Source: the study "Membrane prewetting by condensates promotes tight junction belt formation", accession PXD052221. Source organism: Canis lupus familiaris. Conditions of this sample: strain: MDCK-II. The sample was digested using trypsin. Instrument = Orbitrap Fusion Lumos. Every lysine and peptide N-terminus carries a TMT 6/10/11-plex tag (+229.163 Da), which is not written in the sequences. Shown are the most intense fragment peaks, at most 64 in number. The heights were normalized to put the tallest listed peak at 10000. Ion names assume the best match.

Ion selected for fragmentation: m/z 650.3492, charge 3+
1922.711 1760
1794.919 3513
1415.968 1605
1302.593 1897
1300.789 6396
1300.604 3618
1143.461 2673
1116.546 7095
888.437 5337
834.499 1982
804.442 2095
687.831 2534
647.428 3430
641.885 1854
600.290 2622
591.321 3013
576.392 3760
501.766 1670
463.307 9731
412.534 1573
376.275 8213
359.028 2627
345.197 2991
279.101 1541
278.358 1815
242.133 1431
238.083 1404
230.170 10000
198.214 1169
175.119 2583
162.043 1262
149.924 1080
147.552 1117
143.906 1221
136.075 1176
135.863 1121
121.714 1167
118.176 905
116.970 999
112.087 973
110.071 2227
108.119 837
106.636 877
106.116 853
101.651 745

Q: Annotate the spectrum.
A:
376.275 y1
463.307 y2
576.392 y3
647.428 y4
345.197 b1
888.437 b6
1116.546 b8
112.087 Imm-R-NH3
230.170 intact tag

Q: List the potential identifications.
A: DRNGTDLDADALSK (confident, 99%)

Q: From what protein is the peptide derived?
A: Caspase-8 (CASP8, Q38JA9), residues 266 to 279.